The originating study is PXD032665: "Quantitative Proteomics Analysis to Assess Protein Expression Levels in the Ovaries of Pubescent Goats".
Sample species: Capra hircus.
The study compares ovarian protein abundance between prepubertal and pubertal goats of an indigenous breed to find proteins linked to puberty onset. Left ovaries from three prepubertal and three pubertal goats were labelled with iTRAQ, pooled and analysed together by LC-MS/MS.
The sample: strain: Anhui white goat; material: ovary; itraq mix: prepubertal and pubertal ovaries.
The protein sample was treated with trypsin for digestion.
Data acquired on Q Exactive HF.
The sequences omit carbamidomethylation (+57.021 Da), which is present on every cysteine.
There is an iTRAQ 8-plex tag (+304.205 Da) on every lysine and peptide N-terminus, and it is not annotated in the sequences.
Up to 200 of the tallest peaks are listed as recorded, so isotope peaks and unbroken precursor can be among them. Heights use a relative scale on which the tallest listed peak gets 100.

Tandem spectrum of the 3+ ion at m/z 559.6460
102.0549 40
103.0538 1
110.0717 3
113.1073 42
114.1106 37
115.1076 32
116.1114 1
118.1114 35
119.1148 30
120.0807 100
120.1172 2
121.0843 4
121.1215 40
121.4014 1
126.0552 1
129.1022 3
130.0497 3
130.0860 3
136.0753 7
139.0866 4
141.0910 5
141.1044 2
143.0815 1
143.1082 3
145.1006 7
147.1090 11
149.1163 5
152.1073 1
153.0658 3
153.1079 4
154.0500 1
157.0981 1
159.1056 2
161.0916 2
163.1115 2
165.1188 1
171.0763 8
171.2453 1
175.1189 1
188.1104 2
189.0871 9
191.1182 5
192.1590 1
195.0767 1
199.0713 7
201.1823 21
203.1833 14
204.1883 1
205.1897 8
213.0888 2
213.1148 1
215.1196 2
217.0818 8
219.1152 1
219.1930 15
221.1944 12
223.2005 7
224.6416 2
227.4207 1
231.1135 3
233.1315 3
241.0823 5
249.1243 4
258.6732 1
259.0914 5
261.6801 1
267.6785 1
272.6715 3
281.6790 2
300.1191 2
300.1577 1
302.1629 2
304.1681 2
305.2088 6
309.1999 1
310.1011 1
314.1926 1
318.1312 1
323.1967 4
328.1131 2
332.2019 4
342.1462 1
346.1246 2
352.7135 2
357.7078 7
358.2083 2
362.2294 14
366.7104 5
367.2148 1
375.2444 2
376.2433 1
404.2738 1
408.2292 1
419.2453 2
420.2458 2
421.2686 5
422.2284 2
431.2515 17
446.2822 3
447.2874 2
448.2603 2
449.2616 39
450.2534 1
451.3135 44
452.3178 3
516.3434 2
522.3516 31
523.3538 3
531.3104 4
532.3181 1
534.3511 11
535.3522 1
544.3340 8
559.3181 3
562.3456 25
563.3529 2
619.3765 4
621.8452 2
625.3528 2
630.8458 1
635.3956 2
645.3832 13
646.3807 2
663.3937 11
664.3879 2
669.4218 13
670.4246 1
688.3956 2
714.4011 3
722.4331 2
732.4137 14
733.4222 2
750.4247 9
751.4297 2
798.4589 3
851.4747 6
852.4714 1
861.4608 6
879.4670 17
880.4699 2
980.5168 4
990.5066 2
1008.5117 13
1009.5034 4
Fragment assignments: 451.3135 y1, 522.3516 y2, 261.6801 y2^2, 669.4218 y3, 798.4589 y4, 362.2294 b1, 449.2616 b2, 562.3456 b3, 663.3937 b4, 750.4247 b5, 879.4670 b6, 1008.5117 b7, 431.2515 b2-H2O, 544.3340 b3-H2O, 645.3832 b4-H2O, 732.4137 b5-H2O, 861.4608 b6-H2O, 990.5066 b7-H2O, 421.2686 a2, 534.3511 a3, 635.3956 a4, 722.4331 a5, 851.4747 a6, 980.5168 a7, 161.0916 TS-CO internal, 171.0763 TS-H2O internal, 189.0871 TS internal, 199.0713 SE-H2O internal, 217.0818 SE internal, 241.0823 EE-H2O internal, 259.0914 EE internal, 328.1131 SEE-H2O internal, 346.1246 SEE internal, 102.0549 imm. E, 305.2088 cleaved tag, 113.1073 reporter ion, 114.1106 reporter ion, 115.1076 reporter ion, 116.1114 reporter ion, 118.1114 reporter ion, 119.1148 reporter ion, 120.1172 reporter ion, 121.1215 reporter ion, 452.3178 y1+i, 523.3538 y2+i, 535.3522 a3+i, 563.3529 b3+i, 646.3807 b4-H2O+i, 670.4246 y3+i, 733.4222 b5-H2O+i, 751.4297 b5+i, 852.4714 a6+i, 880.4699 b6+i
Best hit: GSLTSEEFAK
Conf.: high, 99%
Formula: C60[13C]14H121N17[15N]2O24
Monoisotopic mass: 1675.9242 Da
Precursor error: -4.8 ppm
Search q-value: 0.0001
Source protein: Vacuolar protein-sorting-associated protein 36 (VPS36, A0A452DUX5)
Position in protein: 406-415